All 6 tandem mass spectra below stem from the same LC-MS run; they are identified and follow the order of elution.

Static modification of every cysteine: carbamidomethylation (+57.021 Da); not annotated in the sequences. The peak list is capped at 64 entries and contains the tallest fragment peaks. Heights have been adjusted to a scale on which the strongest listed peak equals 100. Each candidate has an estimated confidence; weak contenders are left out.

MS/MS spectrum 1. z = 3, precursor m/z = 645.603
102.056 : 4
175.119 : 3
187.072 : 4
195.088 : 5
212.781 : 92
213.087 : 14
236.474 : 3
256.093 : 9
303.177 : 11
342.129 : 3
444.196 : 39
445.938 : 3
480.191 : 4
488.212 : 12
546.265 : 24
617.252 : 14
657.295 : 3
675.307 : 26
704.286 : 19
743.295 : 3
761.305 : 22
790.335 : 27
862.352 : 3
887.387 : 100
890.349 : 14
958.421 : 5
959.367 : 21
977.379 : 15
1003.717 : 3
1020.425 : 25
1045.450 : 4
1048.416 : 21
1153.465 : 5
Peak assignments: 175.12: y1 +R, 303.18: y3 +GA, 546.27: y6 +GGE, 675.31: y7 +E, 790.34: y8 +D, 887.39: y9 +P, 444.20: y9^2+, 958.42: y10 +A, 1045.45: y11 +S, 488.21: b4, 617.25: b5 +E, 704.29: b6 +S, 761.31: b7 +G, 890.35: b8 +E, 977.38: b9 +S, 1048.42: b10 +A, 657.30: y7-18, 743.30: b7-18, 959.37: b9-18, 480.19: b9-18^2+, 862.35: a8, 1020.43: a10, 187.07: GE internal, 213.09: PD internal, 342.13: PDE internal, 102.06: Imm-E
Peptide call: RESDESGESAPDEGGEGAR
Confidence: 0.99
Molecular formula: C73H115N25O37
Theoretical neutral mass: 1933.7886 Da

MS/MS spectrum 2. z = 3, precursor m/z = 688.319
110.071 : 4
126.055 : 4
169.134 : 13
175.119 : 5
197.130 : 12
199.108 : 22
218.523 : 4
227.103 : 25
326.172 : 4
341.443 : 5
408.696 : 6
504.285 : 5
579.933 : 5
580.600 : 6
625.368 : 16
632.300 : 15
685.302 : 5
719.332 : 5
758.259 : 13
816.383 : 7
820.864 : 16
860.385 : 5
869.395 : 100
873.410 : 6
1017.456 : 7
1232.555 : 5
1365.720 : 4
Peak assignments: 175.12: y1 +R, 632.30: y6, 719.33: y7 +S, 816.38: y8 +P, 408.70: y8^2+, 873.41: y9 +G, 1017.46: y11 +GS, 1232.56: y13 +SQ, 685.30: y14^2+ +H, 820.86: y17^2+ +PSS, 869.40: y18^2+ +P, 579.93: y18^3+, 197.13: b2 +VP, 326.17: b3 +E, 860.39: y18-18^2+, 169.13: a2, 199.11: PE-28 internal, 227.10: PE internal, 110.07: Imm-H
Peptide call: VPEPPSSHSQGSGPSSGSPER
Confidence: 0.99
Molecular formula: C84H131N27O34
Theoretical neutral mass: 2061.9352 Da

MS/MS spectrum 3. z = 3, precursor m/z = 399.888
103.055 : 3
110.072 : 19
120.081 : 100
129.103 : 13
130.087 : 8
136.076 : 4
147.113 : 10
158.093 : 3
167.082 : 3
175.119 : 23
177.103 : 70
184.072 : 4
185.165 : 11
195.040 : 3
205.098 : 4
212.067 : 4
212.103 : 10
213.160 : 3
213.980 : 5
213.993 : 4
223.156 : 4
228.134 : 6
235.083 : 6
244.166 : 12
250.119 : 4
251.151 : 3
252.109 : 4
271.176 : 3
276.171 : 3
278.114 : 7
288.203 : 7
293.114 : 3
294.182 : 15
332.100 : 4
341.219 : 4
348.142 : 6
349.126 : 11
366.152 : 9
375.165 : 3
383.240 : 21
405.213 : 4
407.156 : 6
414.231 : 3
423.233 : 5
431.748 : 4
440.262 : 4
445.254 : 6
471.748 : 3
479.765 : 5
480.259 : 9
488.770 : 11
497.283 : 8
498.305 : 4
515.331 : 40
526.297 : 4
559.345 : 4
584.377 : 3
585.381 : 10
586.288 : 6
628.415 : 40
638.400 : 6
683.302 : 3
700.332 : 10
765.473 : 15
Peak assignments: 175.12: y1 +R, 288.20: y2 +I, 515.33: y4 +NL, 628.42: y5 +I, 765.47: y6 +H, 383.24: y6^2+, 440.26: y7^2+ +N, 497.28: y8^2+ +N, 205.10: b2 +GF, 158.09: y1-17, 271.18: y2-17, 498.31: y4-17, 431.75: y7-17^2+, 488.77: y8-17^2+, 177.10: a2, 223.16: HI-28 internal, 228.13: IN internal, 251.15: HI internal, 252.11: NH internal, 341.22: INL internal, 366.15: NNH internal, 110.07: Imm-H, 120.08: Imm-F
Peptide call: GFNNHINLIR
Confidence: 0.99
Molecular formula: C53H84N18O14
Theoretical neutral mass: 1196.6414 Da

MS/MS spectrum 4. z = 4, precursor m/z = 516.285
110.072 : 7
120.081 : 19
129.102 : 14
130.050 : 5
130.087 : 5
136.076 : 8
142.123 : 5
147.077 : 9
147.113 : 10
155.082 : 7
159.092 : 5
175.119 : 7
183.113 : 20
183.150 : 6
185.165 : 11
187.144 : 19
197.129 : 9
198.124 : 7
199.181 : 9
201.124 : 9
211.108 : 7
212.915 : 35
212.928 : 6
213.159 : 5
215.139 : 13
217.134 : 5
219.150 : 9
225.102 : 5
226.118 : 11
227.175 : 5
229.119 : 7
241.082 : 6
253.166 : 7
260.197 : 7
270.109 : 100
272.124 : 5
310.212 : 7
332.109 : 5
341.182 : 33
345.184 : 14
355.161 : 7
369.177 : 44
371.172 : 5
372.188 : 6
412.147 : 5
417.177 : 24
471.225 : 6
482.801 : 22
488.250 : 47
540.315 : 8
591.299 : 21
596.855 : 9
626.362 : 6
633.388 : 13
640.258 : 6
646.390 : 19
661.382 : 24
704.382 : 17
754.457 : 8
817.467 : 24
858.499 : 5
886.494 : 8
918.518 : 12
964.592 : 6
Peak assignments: 147.11: y1 +K, 626.36: y6, 754.46: y7 +K, 964.59: y9 +PL, 482.80: y9^2+, 540.32: y10^2+ +D, 596.86: y11^2+ +L, 646.39: y12^2+ +V, 229.12: b2 +EV, 129.10: y1-18, 130.09: y1-17, 211.11: b2-18, 640.26: b6-18, 201.12: a2, 110.07: Imm-H
Peptide call: EVEENGIVLDPLKATHAVK
Confidence: 0.90
Molecular formula: C91H152N24O30
Theoretical neutral mass: 2061.1106 Da
Likely interfering peptide: LTLISEDIK (2+), giving 215.14: b2, 260.20: y2, 591.30: y5, 704.38: y6, 817.47: y7, 918.52: y8

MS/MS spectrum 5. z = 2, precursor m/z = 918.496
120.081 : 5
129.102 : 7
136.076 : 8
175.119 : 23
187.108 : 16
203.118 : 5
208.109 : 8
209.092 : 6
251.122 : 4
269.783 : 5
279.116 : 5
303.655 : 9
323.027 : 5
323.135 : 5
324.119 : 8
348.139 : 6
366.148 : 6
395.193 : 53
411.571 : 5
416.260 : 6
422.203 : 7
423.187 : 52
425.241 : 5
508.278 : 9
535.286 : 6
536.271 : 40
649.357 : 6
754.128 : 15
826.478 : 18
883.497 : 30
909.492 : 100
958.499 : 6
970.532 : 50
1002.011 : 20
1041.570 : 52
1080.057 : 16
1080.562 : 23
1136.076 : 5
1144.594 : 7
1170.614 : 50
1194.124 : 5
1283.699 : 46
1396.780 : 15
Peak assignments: 175.12: y1 +R, 416.26: y3 +QI, 826.48: y7, 883.50: y8 +G, 970.53: y9 +S, 1041.57: y10 +A, 1170.61: y11 +E, 1283.70: y12 +L, 1396.78: y13 +I, 208.11: b2-18, 209.09: b2-17, 323.14: b3-18, 324.12: b3-17, 422.20: b4-18, 423.19: b4-17, 535.29: b5-18, 536.27: b5-17, 649.36: b6-17, 909.49: prec-18^2+, 425.24: PDVI internal
Peptide call: QPDVILEASGPEAIQIR
Confidence: 0.99
Molecular formula: C80H134N22O27
Theoretical neutral mass: 1834.9789 Da

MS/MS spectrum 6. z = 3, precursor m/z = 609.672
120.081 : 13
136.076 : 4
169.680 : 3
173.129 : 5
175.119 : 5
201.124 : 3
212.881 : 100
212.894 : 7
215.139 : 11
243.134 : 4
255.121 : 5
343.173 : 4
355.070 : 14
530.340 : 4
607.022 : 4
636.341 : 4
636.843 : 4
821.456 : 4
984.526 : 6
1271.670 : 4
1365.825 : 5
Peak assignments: 175.12: y1 +R, 530.34: y4 +LNK, 821.46: y6 +YQ, 984.53: y7 +Y, 1271.67: y10 +SSI, 636.34: y10^2+, 243.13: b2 +LE, 215.14: a2, 136.08: Imm-Y, 636.84: y10^2+ isotope
Peptide call: LETVISSIYYQLNKR
Confidence: 0.90
Molecular formula: C83H135N21O25
Theoretical neutral mass: 1825.9938 Da

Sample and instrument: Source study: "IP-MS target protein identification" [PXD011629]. Digestion: trypsin. Which fragmentation method? HCD.